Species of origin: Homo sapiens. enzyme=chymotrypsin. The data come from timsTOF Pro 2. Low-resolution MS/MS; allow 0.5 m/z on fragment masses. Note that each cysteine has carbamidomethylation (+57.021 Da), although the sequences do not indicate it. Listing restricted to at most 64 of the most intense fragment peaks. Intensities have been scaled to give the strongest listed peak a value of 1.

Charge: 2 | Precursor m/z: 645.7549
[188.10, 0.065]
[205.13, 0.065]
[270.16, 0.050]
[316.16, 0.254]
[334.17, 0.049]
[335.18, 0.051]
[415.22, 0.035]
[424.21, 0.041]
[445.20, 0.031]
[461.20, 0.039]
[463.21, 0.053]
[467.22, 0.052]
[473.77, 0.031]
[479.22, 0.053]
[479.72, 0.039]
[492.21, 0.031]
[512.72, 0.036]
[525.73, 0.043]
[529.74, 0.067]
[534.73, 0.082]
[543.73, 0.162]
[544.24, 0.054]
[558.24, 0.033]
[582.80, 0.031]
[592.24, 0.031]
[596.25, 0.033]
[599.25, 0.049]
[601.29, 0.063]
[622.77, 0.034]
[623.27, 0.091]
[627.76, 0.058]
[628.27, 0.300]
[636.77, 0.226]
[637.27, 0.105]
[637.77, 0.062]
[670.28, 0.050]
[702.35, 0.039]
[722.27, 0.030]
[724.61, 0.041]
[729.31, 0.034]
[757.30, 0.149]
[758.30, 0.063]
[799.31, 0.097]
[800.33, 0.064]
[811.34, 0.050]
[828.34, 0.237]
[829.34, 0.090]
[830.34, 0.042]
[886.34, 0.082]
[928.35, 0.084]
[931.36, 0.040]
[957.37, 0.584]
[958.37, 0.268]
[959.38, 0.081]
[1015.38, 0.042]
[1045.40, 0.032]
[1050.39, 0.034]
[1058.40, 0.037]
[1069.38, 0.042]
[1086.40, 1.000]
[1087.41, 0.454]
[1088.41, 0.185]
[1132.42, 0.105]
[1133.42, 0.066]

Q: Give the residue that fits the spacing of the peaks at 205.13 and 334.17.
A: The match is glutamate (E): gap 129.04, residue mass 129.04.

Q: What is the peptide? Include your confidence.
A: ASSNMHEAEEW
Probability: 0.99
Next best: nothing close

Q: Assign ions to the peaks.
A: 1086.40 (b10) | 957.37 (b9) | 1087.41 (b10 iso1) | 628.27 (b6) | 958.37 (b9 iso1) | 316.16 (y2-H2O) | 828.34 (b8) | 636.77 (p-H2O^2) | 543.73 (b10^2) | 757.30 (b7) | 1132.42 (y9) | 829.34 (b8 iso1) | 534.73 (b10-H2O^2) | 1133.42 (y9 iso1) | 188.10 (y1-NH3) | 205.13 (y1) | 758.30 (b7 iso1) | 463.21 (y3) | 811.34 (b8-NH3) | 334.17 (y2) | 1069.38 (b10-NH3) | 931.36 (y7) | 1058.40 (a10) | 729.31 (a7) | 1045.40 (y8) | 445.20 (y3-H2O)

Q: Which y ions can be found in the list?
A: y1, y2, y3, y7, y8 and y9.

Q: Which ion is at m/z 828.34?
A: The peak at m/z 828.34 is b8: the first 8 residues (ASSNMHEA), charge 1+.

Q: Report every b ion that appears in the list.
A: b6, b7, b8, b9 and b10.